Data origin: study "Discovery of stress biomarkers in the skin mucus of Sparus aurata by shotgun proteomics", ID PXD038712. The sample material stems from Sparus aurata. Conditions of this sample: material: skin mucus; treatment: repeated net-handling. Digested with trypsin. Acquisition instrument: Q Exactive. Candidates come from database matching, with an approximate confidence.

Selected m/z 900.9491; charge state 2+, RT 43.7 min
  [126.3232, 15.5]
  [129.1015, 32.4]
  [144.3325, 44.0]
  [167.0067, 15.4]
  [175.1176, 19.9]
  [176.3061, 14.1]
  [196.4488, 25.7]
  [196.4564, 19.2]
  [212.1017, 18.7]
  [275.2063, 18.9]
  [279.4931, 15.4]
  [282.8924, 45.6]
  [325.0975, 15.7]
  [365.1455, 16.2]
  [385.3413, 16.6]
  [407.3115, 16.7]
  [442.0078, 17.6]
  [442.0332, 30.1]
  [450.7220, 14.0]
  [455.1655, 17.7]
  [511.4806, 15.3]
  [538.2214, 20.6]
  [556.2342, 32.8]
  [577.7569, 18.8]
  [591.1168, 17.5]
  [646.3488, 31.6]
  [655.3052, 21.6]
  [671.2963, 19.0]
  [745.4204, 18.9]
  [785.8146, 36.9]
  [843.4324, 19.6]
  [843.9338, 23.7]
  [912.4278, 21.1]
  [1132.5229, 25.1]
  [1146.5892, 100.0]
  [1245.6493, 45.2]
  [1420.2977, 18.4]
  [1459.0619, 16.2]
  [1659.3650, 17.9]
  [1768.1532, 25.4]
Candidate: DPNTQVGAC[+57.0215]IVNQEKK (highly likely, 90%)
Elemental formula: C74H125N23O27S | Intensity explained: 37% | Backbone bonds with an ion: 6 of 15 | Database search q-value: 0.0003
Interpreted peaks:
m/z 1146.59: y10+
m/z 1245.65: y11+
m/z 556.23: b5+
m/z 129.10: y1-H2O+
m/z 646.35: y5+
m/z 843.93: y15++ isotope
m/z 655.31: b6+
m/z 538.22: b5-H2O+
m/z 843.43: y15++
m/z 745.42: y6+
m/z 275.21: y2+